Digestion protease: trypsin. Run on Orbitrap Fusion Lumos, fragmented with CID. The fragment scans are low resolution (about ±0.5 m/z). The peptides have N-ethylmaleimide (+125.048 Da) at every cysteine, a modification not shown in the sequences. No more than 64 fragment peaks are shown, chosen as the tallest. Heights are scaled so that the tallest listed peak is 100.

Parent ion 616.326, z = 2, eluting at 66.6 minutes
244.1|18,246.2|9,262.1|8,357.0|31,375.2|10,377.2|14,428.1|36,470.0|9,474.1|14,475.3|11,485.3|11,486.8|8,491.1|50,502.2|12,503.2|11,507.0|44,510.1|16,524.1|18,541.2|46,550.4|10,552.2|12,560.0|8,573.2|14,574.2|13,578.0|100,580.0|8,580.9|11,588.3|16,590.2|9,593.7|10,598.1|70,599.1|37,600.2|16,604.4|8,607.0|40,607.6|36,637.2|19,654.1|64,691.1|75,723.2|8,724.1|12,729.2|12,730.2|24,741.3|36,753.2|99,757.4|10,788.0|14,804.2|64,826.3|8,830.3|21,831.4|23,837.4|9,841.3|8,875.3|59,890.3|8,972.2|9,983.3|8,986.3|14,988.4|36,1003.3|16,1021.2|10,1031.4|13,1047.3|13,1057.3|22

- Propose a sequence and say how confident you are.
  NELALISNMAR (near certain, 99%)

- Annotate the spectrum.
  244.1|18 b(2),246.2|9 unassigned,262.1|8 unassigned,357.0|31 b(3),375.2|10 unassigned,377.2|14 unassigned,428.1|36 b(4),470.0|9 unassigned,474.1|14 unassigned,475.3|11 unassigned,485.3|11 unassigned,486.8|8 unassigned,491.1|50 y(4),502.2|12 unassigned,503.2|11 unassigned,507.0|44 unassigned,510.1|16 unassigned,524.1|18 b(5)-NH3,541.2|46 b(5),550.4|10 unassigned,552.2|12 unassigned,560.0|8 y(5)-H2O,573.2|14 unassigned,574.2|13 unassigned,578.0|100 y(5),580.0|8 unassigned,580.9|11 unassigned,588.3|16 unassigned,590.2|9 unassigned,593.7|10 unassigned,598.1|70 unassigned,599.1|37 unassigned,600.2|16 unassigned,604.4|8 unassigned,607.0|40 parent-H2O++,607.6|36 unassigned,637.2|19 b(6)-NH3,654.1|64 b(6),691.1|75 y(6),723.2|8 b(7)-H2O,724.1|12 unassigned,729.2|12 unassigned,730.2|24 unassigned,741.3|36 b(7),753.2|99 unassigned,757.4|10 unassigned,788.0|14 unassigned,804.2|64 y(7),826.3|8 unassigned,830.3|21 unassigned,831.4|23 unassigned,837.4|9 unassigned,841.3|8 unassigned,875.3|59 y(8),890.3|8 unassigned,972.2|9 unassigned,983.3|8 unassigned,986.3|14 b(9),988.4|36 y(9),1003.3|16 unassigned,1021.2|10 unassigned,1031.4|13 unassigned,1047.3|13 unassigned,1057.3|22 b(10)

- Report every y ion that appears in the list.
  y4, y5, y6, y7, y8 and y9.

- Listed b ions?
  b2, b3, b4, b5, b6, b7, b9 and b10.

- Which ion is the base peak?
  m/z 578.0 is y(5): the last 5 residues (SNMAR), charge 1+.